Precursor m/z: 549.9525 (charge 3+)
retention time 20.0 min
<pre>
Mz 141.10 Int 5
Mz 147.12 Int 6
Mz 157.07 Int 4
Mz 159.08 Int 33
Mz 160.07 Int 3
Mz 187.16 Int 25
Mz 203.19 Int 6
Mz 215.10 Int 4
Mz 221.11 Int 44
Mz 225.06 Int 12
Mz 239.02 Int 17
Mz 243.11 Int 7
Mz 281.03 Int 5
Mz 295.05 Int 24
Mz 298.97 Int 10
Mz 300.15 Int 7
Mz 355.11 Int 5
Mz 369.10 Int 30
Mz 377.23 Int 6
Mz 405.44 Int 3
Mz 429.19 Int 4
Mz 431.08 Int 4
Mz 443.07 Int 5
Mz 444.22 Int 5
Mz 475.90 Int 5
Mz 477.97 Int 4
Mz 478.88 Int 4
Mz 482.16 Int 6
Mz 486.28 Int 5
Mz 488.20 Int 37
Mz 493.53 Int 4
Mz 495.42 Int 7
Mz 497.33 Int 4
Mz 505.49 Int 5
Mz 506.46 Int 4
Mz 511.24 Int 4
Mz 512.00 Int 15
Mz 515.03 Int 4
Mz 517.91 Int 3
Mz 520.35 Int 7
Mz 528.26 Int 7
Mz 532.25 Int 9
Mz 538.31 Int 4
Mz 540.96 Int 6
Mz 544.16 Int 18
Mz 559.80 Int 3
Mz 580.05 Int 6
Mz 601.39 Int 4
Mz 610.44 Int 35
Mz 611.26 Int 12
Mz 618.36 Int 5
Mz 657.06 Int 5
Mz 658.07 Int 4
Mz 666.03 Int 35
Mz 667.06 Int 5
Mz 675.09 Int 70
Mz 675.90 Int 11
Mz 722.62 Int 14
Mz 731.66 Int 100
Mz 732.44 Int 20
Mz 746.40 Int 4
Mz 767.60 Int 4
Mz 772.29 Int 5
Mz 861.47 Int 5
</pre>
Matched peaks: 147.12: y1, 377.23: y3, 618.36: y5, 746.40: y6, 861.47: y7, 559.80: y9++, 610.44: y10++, 675.09: y11++, 731.66: y12++, 488.20: y12+++, 187.16: b2, 429.19: b4, 666.03: y11-H2O++, 722.62: y12-H2O++, 159.08: a2, 544.16: prec-H2O+++
Assignment: DALETEKDKLQTEK [very high]
Formula: C69H118N18O28 | Monoisotopic mass: 1646.8363 Da | Explained intensity: 51% | Bonds covered: 9 of 13 | Protein: Magnesium transporter MgtE intracellular domain-containing protein (Ccel_2046, B8I3P9) | Residues: 149-162 | Residues whose order the peaks leave open: D1-A2, E6-K7, L10-Q11, T12-E13

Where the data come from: The enzyme used for digestion was trypsin. Peptides were fragmented with HCD and the spectra were recorded on LTQ Orbitrap Elite. Fragments were measured at unit resolution, so match them within 0.5 m/z.